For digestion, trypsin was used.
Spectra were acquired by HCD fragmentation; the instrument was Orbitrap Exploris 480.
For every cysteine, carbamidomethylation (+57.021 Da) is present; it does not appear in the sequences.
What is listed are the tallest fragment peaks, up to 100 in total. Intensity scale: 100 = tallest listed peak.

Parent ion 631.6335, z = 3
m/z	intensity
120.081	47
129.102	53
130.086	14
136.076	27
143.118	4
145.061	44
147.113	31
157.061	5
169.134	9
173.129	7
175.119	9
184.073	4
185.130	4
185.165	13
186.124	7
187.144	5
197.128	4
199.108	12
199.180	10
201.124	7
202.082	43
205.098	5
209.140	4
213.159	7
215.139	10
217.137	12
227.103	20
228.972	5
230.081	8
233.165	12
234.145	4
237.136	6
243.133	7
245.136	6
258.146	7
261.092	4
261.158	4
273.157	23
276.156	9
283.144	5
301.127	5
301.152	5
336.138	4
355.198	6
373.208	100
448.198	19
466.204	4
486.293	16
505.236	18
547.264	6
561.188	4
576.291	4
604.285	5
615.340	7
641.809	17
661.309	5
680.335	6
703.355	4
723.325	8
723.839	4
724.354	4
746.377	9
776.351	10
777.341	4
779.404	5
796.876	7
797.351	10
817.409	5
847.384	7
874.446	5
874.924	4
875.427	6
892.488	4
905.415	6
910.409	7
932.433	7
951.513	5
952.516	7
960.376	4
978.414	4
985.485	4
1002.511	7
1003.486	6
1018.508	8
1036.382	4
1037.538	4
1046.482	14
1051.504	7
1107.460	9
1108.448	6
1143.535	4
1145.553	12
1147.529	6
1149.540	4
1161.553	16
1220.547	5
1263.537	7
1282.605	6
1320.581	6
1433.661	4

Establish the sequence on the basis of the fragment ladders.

At charge 3+, a precursor m/z of 631.6335 gives a neutral mass of 1891.879 Da.

y ions: C-terminus first, starting mass water plus a proton (19.018):
y1 147.113: +128.095 = K
y2 276.156: +129.043 = E
y3 373.208: +97.052 = P
y4 486.293: +113.085 = L/I
y5 615.340: +129.047 = E
y6 746.377: +131.037 = M
y7 817.409: +71.032 = A
y8 932.433: +115.024 = D
y9 1046.482: +114.049 = N
y10 1145.553: +99.071 = V
y11 1282.605: +137.052 = H
End of the y ladder to MH+: 610.28 = an unresolved gap

From the N-terminus, the b series, with one proton (1.007) as its origin:
b2 145.061: +144.054 = a mass that would fit G + S
b3 202.082: +57.021 = G
b4 301.152: +99.070 = V
b(n) 1147.529: +846.377 = an unresolved gap

The complement of y 1282.605 lies 310.14 from b 301.152: a mass that would fit F + Y

Reading, N- to C-terminus: [gap 144.054]GV[gap 310.14]HVNDAMELPEK (unresolved stretches are given as masses). Leu and Ile weigh the same, so both are written L.

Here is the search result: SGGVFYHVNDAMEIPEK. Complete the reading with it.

The gap of 144.054 is SG, calculated 144.053.
The gap of 310.14 is FY, calculated 310.132.
Peptide mass: 1891.877 Da (calculated).

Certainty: near certain, 99%
Fragment ions:
147.113 y1 +K
276.156 y2 +E
373.208 y3 +P
486.293 y4 +I
615.340 y5 +E
746.377 y6 +M
817.409 y7 +A
932.433 y8 +D
1046.482 y9 +N
1145.553 y10 +V
1282.605 y11 +H
641.809 y11^2
796.876 y13^2 +FY
874.924 y15^2 +GV
145.061 b2 +SG
202.082 b3 +G
301.152 b4 +V
1147.529 b11
129.102 y1-H2O
130.086 y1-NH3
258.146 y2-H2O
355.198 y3-H2O
184.073 b3-H2O
283.144 b4-H2O
273.157 a4
199.108 internal PE-CO
209.140 internal HV-CO
215.139 internal EI-CO
227.103 internal PE
237.136 internal HV
243.133 internal EI
261.092 internal ME
301.127 internal YH
448.198 internal FYH
466.204 internal HVND
547.264 internal VFYH
120.081 imm(F)
136.076 imm(Y)
875.427 y15^2+i